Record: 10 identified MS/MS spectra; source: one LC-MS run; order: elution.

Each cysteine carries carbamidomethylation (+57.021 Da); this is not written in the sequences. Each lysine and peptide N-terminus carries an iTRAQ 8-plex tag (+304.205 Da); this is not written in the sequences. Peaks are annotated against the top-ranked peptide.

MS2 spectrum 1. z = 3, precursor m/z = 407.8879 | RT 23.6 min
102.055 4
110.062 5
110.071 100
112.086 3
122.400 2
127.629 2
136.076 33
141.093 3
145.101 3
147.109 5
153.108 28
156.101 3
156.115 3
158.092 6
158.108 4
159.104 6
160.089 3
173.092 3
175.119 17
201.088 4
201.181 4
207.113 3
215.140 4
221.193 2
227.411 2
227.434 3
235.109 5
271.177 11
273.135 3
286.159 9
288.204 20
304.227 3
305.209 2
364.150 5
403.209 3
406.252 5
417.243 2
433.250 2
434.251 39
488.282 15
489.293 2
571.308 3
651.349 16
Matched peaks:
102.055 → immonium E
110.071 → immonium H
112.086 → immonium R-NH3
136.076 → immonium Y
158.092 → y1-NH3
173.092 → int. AE-CO
175.119 → y1
201.088 → int. AE
271.177 → y2-NH3
286.159 → b2²⁺
288.204 → y2
305.209 → whole tag
364.150 → int. YAE
403.209 → b4²⁺
406.252 → a1
417.243 → y3
434.251 → b1
488.282 → y4
571.308 → b2
651.349 → y5
Proposed sequence: EHYAELR
Estimated probability: 99%
Other contenders: nothing close
PTMs: only the fixed ones; Theoretical neutral mass: 1220.6456 Da; Cleavages seen: 6 of 6

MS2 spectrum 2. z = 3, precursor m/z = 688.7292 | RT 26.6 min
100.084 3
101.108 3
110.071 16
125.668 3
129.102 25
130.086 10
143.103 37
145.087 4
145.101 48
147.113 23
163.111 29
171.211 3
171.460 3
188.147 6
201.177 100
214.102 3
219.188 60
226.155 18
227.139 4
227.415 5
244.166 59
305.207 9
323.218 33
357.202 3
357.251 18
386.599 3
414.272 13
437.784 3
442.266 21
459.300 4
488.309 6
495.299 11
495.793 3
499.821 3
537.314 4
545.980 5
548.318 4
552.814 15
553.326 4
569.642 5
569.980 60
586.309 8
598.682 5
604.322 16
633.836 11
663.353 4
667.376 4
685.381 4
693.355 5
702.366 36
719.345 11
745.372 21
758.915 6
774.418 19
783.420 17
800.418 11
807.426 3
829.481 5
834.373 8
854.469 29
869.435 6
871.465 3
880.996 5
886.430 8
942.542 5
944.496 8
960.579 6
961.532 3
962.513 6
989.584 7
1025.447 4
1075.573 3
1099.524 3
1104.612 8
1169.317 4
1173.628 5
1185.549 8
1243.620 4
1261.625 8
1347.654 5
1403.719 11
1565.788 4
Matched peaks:
110.071 → immonium H
305.207 → whole tag
414.272 → a1
437.784 → b2²⁺
442.266 → b1
495.299 → b3²⁺
552.814 → b4²⁺
693.355 → b7-H2O²⁺
702.366 → b7²⁺
758.915 → b8²⁺
807.426 → b9²⁺
942.542 → y6-H2O
989.584 → b3
1075.573 → y7
1104.612 → b4
1173.628 → b5-H2O
1403.719 → b7
Proposed sequence: HKDDSPDLPK
Estimated probability: 99%
Other contenders: nothing close
PTMs: only the fixed ones; Theoretical neutral mass: 2063.1779 Da; Cleavages seen: 7 of 9

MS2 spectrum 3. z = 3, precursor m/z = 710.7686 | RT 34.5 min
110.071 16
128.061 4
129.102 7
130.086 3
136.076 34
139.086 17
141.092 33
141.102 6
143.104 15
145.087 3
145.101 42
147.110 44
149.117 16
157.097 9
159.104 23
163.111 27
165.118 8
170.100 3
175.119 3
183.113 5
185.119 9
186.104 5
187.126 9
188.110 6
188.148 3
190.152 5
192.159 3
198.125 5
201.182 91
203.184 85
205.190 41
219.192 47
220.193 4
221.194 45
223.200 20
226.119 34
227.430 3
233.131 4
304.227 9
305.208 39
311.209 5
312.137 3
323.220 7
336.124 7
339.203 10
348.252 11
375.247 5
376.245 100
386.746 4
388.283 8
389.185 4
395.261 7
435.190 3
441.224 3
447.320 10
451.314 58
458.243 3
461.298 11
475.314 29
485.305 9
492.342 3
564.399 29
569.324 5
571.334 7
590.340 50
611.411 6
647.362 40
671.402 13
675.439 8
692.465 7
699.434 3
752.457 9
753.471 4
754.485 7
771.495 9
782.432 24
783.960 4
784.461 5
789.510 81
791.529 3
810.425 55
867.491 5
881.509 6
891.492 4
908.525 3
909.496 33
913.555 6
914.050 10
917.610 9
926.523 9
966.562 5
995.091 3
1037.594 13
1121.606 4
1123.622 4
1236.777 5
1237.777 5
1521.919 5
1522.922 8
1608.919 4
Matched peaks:
136.076 → immonium Y
339.203 → int. PQI
348.252 → a1
376.245 → b1
386.746 → y4-NH3²⁺
395.261 → y4²⁺
447.320 → a2
451.314 → y1
475.314 → b2
564.399 → y2
590.340 → b3
611.411 → y5²⁺
647.362 → b4
671.402 → b7²⁺
675.439 → y3-NH3
692.465 → y3
752.457 → int. GYVK
771.495 → y4-H2O
782.432 → a5
783.960 → b9²⁺
784.461 → b9²⁺ 13C
789.510 → y4
810.425 → b5
891.492 → b6-H2O
909.496 → b6
Proposed sequence: AVDGYVKPQIK
Estimated probability: 99%
Other contenders: nothing close
PTMs: only the fixed ones; Theoretical neutral mass: 2129.2977 Da; Cleavages seen: 10 of 10

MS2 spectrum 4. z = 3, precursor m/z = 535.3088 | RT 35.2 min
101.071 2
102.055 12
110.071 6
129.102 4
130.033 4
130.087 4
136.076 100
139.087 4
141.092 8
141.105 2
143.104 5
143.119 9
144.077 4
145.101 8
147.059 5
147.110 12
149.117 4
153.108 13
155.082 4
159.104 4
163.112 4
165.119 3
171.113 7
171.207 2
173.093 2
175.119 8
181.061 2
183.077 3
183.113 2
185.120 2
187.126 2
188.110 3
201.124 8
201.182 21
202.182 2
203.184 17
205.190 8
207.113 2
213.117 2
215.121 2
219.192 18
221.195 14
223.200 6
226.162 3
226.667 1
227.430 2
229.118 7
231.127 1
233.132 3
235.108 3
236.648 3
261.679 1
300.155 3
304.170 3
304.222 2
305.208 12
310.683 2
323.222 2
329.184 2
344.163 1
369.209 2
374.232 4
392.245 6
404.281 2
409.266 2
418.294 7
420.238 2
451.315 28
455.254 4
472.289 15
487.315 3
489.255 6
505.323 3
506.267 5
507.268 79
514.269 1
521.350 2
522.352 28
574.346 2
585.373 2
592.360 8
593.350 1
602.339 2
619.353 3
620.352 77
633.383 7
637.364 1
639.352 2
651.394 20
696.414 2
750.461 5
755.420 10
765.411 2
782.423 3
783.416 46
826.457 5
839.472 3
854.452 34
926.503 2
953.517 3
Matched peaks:
102.055 → immonium E
136.076 → immonium Y
171.113 → int. AV
201.124 → int. DL-CO
207.113 → int. YA-CO
226.162 → y1²⁺
229.118 → int. DL
235.108 → int. YA
261.679 → y2²⁺
300.155 → int. AVE
392.245 → b1
451.315 → y1
489.255 → b2-H2O
505.323 → y2-NH3
507.268 → b2
522.352 → y2
592.360 → a3
602.339 → b3-H2O
620.352 → b3
633.383 → y3-H2O
651.394 → y3
750.461 → y4
755.420 → a4
765.411 → b4-H2O
783.416 → b4
826.457 → a5
854.452 → b5
953.517 → b6
Proposed sequence: SDLYAVEAK
Estimated probability: 99%
Other contenders: nothing close
PTMs: only the fixed ones; Theoretical neutral mass: 1602.9078 Da; Cleavages seen: 8 of 8

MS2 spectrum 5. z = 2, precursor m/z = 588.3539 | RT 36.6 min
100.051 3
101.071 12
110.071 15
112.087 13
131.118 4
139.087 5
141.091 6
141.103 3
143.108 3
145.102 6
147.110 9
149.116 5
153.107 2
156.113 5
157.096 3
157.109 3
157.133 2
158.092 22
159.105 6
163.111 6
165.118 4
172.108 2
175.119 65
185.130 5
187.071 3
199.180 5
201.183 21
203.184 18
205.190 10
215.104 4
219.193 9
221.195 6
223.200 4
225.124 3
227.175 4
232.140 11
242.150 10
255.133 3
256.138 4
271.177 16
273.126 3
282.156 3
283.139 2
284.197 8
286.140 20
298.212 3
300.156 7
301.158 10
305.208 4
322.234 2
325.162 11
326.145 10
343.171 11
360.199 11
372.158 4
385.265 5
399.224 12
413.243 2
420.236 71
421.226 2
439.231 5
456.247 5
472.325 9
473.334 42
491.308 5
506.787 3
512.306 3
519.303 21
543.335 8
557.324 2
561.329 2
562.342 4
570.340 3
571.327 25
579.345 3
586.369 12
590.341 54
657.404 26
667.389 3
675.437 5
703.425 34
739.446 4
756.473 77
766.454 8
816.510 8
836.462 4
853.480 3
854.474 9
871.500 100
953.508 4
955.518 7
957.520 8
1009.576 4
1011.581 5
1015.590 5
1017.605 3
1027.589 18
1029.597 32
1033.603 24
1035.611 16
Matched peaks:
101.071 → immonium Q
112.087 → immonium R-NH3
157.109 → y1-H2O
158.092 → y1-NH3
175.119 → y1
232.140 → y2
284.197 → int. VAL
298.212 → int. ALL
343.171 → y3-NH3
360.199 → y3
420.236 → b1
491.308 → a2
519.303 → b2
562.342 → a3
579.345 → precursor-H2O²⁺
586.369 → y5
590.341 → b3
657.404 → y6
675.437 → a4
703.425 → b4
739.446 → y7-NH3
756.473 → y7
816.510 → b5
Proposed sequence: DVALLQGR
Estimated probability: 99%
Other contenders: nothing close
PTMs: only the fixed ones; Theoretical neutral mass: 1174.6977 Da; Cleavages seen: 7 of 7

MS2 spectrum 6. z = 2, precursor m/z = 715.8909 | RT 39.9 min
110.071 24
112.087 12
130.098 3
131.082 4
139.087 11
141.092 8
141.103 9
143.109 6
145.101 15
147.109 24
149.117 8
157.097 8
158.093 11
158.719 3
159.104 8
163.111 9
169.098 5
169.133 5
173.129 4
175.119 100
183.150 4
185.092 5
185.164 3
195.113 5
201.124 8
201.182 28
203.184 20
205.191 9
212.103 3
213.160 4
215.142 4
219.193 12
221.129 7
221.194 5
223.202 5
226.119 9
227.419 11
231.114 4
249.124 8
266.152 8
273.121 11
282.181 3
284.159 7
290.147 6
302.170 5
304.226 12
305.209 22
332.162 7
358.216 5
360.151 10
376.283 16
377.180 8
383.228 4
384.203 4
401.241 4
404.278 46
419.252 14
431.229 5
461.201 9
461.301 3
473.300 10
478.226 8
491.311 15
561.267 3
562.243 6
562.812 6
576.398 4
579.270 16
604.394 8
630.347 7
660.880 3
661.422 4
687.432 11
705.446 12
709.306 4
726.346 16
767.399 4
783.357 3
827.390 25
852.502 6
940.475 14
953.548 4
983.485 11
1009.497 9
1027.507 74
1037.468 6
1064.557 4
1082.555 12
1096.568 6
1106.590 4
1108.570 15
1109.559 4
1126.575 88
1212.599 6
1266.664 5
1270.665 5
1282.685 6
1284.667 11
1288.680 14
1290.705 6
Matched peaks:
112.087 → immonium R-NH3
158.093 → y1-NH3
173.129 → int. SL-CO
175.119 → y1
201.124 → int. SL
221.129 → int. TF-CO
231.114 → int. TF-H2O
249.124 → int. TF
273.121 → y2-NH3
284.159 → int. SLT-H2O
290.147 → y2
302.170 → int. SLT
360.151 → y3-NH3
376.283 → a1
377.180 → y3
404.278 → b1
461.201 → y4-NH3
473.300 → b2-H2O
478.226 → y4
491.311 → b2
561.267 → y5-H2O
562.243 → y5-NH3
576.398 → a3
579.270 → y5
604.394 → b3
687.432 → b4-H2O
705.446 → b4
709.306 → y6-NH3
726.346 → y6
827.390 → y7
852.502 → b5
940.475 → y8
953.548 → b6
1009.497 → y9-H2O
1027.507 → y9
Proposed sequence: VSLTFTTSDR
Estimated probability: 99%
Other contenders: nothing close
PTMs: only the fixed ones; Theoretical neutral mass: 1429.7720 Da; Cleavages seen: 9 of 9

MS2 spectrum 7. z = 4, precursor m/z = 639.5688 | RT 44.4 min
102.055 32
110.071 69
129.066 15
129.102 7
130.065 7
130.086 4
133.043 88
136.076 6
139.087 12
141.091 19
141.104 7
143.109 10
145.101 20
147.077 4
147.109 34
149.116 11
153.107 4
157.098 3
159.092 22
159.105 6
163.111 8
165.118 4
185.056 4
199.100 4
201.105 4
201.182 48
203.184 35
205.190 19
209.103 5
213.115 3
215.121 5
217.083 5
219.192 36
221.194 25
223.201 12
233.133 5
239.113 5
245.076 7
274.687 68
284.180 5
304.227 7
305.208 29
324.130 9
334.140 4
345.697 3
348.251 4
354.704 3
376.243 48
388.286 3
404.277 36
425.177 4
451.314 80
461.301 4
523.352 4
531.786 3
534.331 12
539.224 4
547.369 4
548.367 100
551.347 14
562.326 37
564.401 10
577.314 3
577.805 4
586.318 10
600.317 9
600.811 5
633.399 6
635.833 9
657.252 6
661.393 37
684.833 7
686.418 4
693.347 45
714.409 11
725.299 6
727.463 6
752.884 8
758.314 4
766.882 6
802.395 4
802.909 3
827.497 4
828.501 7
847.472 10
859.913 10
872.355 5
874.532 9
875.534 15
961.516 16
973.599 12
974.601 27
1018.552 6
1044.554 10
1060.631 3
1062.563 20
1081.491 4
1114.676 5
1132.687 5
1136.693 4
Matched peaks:
102.055 → immonium E
110.071 → immonium H
133.043 → immonium C(cam)
159.092 → immonium W
209.103 → int. HA
217.083 → int. DE-CO
239.113 → int. TH
245.076 → int. DE
274.687 → y2²⁺
324.130 → int. HAD
334.140 → int. ADF
348.251 → a1
354.704 → y3²⁺
376.243 → b1
425.177 → int. THAD
451.314 → y1
534.331 → a2
548.367 → y2
562.326 → b2
600.317 → b7²⁺
633.399 → a3
635.833 → b8²⁺
661.393 → b3
684.833 → b9-NH3²⁺
693.347 → b9²⁺
766.882 → b10²⁺
802.395 → b11²⁺
847.472 → b4
859.913 → b12²⁺
961.516 → b5
1044.554 → b6-H2O
1062.563 → b6
1081.491 → y15-H2O²⁺
Proposed sequence: AWVWNTHADFADECPK
Estimated probability: 99%
Other contenders: nothing close
PTMs: only the fixed ones; Theoretical neutral mass: 2554.2525 Da; Cleavages seen: 15 of 15

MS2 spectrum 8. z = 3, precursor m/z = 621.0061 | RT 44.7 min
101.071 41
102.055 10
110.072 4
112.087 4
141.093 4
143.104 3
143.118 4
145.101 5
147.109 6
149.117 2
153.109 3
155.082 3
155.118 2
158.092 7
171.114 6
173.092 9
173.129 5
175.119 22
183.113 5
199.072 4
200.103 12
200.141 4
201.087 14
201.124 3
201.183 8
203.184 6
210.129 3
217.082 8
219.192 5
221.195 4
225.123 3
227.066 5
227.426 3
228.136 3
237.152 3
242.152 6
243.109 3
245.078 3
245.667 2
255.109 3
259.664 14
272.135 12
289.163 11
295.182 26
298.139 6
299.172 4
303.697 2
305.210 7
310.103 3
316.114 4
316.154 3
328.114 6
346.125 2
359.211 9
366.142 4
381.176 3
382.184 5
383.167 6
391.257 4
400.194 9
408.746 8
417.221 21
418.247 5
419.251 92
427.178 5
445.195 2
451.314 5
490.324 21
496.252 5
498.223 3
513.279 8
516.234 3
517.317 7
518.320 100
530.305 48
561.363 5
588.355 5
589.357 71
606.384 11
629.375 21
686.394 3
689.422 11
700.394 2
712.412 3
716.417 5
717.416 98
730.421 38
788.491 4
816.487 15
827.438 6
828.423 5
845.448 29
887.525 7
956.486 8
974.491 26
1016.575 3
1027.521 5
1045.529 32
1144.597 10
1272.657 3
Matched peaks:
101.071 → immonium Q
102.055 → immonium E
112.087 → immonium R-NH3
143.118 → int. VA-CO
158.092 → y1-NH3
171.114 → int. VA
173.092 → int. AE-CO
173.129 → int. TV-CO
175.119 → y1
183.113 → int. TV-H2O
199.072 → int. DT-H2O
200.103 → int. AQ
200.141 → int. QV-CO
201.087 → int. AE
201.124 → int. TV
217.082 → int. DT
227.066 → int. ED-H2O
228.136 → int. QV
242.152 → int. LQ
243.109 → int. QN
245.078 → int. ED
272.135 → y2-NH3
289.163 → y2
299.172 → int. VAQ
305.210 → whole tag
316.114 → int. AED
328.114 → int. EDT-H2O
346.125 → int. EDT
391.257 → a1
400.194 → y3-NH3
417.221 → y3
419.251 → b1
445.195 → int. EDTV
490.324 → a2
513.279 → y4-NH3
518.320 → b2
530.305 → y4
561.363 → a3
589.357 → b3
629.375 → y5
689.422 → a4
700.394 → b4-NH3
712.412 → y6-H2O
717.416 → b4
730.421 → y6
788.491 → a5
816.487 → b5
827.438 → y7-H2O
828.423 → y7-NH3
845.448 → y7
887.525 → b6
956.486 → y8-H2O
974.491 → y8
1016.575 → b7
1027.521 → y9-H2O
1045.529 → y9
1144.597 → y10
1272.657 → y11
Proposed sequence: NVAQVAEDTVLQNR
Estimated probability: 99%
Other contenders: nothing close
PTMs: only the fixed ones; Theoretical neutral mass: 1860.0008 Da; Cleavages seen: 13 of 13

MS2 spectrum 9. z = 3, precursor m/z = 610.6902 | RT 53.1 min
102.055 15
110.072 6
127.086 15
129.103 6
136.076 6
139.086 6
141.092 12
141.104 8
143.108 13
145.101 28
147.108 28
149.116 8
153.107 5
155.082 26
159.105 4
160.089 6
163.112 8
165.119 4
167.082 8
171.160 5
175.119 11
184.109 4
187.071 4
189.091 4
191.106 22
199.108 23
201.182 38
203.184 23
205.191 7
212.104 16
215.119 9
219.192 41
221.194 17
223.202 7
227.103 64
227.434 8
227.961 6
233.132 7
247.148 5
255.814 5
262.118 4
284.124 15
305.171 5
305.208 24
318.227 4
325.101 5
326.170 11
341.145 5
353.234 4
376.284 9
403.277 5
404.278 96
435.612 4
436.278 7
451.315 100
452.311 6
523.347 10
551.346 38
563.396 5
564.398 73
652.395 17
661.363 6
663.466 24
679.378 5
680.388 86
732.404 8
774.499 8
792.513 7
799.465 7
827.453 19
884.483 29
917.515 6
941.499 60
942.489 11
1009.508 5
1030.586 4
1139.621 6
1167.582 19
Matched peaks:
102.055 → immonium E
127.086 → int. GP-CO
155.082 → int. GP
199.108 → int. PE-CO
227.103 → int. PE
262.118 → int. FGG
284.124 → int. GPE
305.208 → whole tag
326.170 → int. PEV
341.145 → int. GGPE
376.284 → a1
404.278 → b1
436.278 → y5-H2O²⁺
451.315 → y1
523.347 → a2
551.346 → b2
564.398 → y2
652.395 → a3
663.466 → y3
680.388 → b3
774.499 → y4-H2O
792.513 → y4
799.465 → a4
827.453 → b4
884.483 → b5
941.499 → b6
1167.582 → b8
Proposed sequence: VFEFGGPEVLK
Estimated probability: 99%
Other contenders: nothing close
PTMs: only the fixed ones; Theoretical neutral mass: 1829.0548 Da; Cleavages seen: 10 of 10

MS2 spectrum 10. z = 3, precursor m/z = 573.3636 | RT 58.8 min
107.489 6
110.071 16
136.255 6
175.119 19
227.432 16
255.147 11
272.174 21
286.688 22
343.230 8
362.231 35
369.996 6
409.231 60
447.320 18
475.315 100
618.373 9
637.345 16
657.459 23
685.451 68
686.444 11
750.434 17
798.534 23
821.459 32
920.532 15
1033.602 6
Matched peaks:
110.071 → immonium H
175.119 → y1
255.147 → y2-NH3
272.174 → y2
362.231 → b1
409.231 → y3
447.320 → a2
475.315 → b2
637.345 → y5
657.459 → a4
685.451 → b4
750.434 → y6
798.534 → b5
821.459 → y7
920.532 → y8
1033.602 → y9
Proposed sequence: GLPLLVALLDHPR
Estimated probability: 90%
Other contenders: nothing close
PTMs: only the fixed ones; Theoretical neutral mass: 1717.0557 Da; Cleavages seen: 10 of 12

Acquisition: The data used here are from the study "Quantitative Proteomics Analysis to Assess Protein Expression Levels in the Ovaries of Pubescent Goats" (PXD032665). Taxonomy: Capra hircus. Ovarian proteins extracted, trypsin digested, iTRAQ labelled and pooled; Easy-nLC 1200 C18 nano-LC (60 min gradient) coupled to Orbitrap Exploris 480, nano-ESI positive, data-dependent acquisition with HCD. Sample conditions: strain: Anhui white goat; material: ovary; itraq mix: prepubertal and pubertal ovaries. The protease used was trypsin.